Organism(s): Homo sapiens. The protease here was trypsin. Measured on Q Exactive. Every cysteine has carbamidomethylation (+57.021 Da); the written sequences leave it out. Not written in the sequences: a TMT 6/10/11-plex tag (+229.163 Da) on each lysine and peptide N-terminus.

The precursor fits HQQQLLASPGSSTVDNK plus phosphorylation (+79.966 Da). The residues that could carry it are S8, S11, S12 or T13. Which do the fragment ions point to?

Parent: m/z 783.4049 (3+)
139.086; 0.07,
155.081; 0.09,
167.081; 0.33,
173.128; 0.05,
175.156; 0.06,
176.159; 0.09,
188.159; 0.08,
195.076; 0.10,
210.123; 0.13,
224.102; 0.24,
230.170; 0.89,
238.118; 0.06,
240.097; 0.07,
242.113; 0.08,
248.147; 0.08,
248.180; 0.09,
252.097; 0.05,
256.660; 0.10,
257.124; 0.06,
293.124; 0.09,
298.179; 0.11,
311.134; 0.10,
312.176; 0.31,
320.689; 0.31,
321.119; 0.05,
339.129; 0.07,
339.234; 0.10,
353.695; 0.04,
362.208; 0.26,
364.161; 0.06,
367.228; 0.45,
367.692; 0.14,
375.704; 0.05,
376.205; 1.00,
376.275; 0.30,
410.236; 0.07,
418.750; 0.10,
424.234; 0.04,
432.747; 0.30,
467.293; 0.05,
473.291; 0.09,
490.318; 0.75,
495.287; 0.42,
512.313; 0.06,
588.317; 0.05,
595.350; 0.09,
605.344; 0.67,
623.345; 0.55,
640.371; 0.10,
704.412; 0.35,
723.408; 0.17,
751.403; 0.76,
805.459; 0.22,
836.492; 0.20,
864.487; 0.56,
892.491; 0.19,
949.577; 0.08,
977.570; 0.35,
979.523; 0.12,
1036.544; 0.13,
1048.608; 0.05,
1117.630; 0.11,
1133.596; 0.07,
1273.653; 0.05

When tested against y7 at 979.523, y8 at 1036.544 and y9 at 1133.596, the placement at S8 holds and the placement at S11 does not. Placement on S8 fits y6 at 892.491, y7 at 979.523 and y8 at 1036.544; placement on S12 does not. Compatible with y5 at 805.459, y6 at 892.491 and y8 at 1036.544: S8. Not compatible: T13. The site is S8, that is, HQQQLLAS(ph)PGSSTVDNK.

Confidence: 99%
Ion assignments:
376.205 → b4^2+
230.170 → whole tag
751.403 → b4
490.318 → y2
605.344 → y3
864.487 → b5
623.345 → b3
367.228 → b1
495.287 → b2
977.570 → b6
704.412 → y4
312.176 → b3^2+
376.275 → y1
432.747 → b5^2+
224.102 → internal PGS-H2O
805.459 → y5
836.492 → a5
892.491 → y6
723.408 → a4
367.692 → b4-NH3^2+
1036.544 → y8
979.523 → y7
1117.630 → b8-H3PO4
339.234 → a1
155.081 → internal PG
595.350 → a3
473.291 → y2-NH3
949.577 → a6
248.147 → b2^2+
242.113 → internal PGS
1133.596 → y9
257.124 → internal QQ
588.317 → y3-NH3
1273.653 → y11-H3PO4
1048.608 → b7
467.293 → a2
424.234 → b5-NH3^2+